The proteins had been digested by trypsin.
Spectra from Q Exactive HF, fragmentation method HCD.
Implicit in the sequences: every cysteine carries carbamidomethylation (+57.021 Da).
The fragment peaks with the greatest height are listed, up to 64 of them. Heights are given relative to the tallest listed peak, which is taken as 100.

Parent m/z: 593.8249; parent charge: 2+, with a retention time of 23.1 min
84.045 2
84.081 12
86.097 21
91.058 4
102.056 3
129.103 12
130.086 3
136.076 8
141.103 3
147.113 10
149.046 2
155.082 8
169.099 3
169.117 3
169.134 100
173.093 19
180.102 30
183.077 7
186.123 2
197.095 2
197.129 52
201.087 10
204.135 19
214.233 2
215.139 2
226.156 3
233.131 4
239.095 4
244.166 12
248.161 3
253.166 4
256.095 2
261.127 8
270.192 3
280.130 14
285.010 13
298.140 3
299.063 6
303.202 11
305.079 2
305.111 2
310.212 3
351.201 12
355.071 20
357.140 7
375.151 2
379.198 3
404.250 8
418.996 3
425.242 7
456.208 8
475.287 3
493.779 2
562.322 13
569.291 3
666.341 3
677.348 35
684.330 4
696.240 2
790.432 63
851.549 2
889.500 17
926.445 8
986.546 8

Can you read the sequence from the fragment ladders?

A neutral mass of 1185.635 Da follows from the precursor at m/z 593.8249 with charge 2+.

y ions read from the C-terminal end; the starting point is water plus a proton (19.018):
y1 147.113: +128.095 = K
y2 204.135: +57.022 = G
y3 303.202: +99.067 = V
y4 404.250: +101.048 = T
y5 475.287: +71.037 = A
y6 562.322: +87.035 = S
y7 677.348: +115.026 = D
y8 790.432: +113.084 = L/I
y9 889.500: +99.068 = V
y10 986.546: +97.046 = P
Interval from the last y ion to the full peptide (MH+): 200.10 = a gap that may be A + E, or L/I + S, or T + V (this step gives no order)

b ladder, starting at 1.007 for a proton, read from the N-terminus:
b2 201.087: +200.080 = a gap that may be A + E (this step gives no order)
b3 298.140: +97.053 = P

What the steps support is <200.080>PVLDSATVGK; they leave the rest open. Mass does not tell L from I, so L stands for either.

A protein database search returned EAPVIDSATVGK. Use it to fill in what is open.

- EA: calculated 200.080, observed 200.080
The peptide's calculated mass is 1185.624 Da.

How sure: 99%
What each peak is: immonium E-H2O (84.045), immonium K-NH3 (84.081), immonium L/I (86.097), a1 (102.056), y1-H2O (129.103), y1-NH3 (130.086), internal AP-CO (141.103), y1 (147.113), internal AP (169.099), internal PV-CO (169.134), a2 (173.093), b2-H2O (183.077), y2-H2O (186.123), internal PV (197.129), b2 (201.087), y2 (204.135), b3-H2O (280.130), b3 (298.140), y3 (303.202), internal PVI (310.212), internal DSAT (375.151), b4-H2O (379.198), y4 (404.250), internal PVID (425.242), y5 (475.287), y10 2+ (493.779), y6 (562.322), y7 (677.348), y8 (790.432), y9 (889.500), y10 (986.546)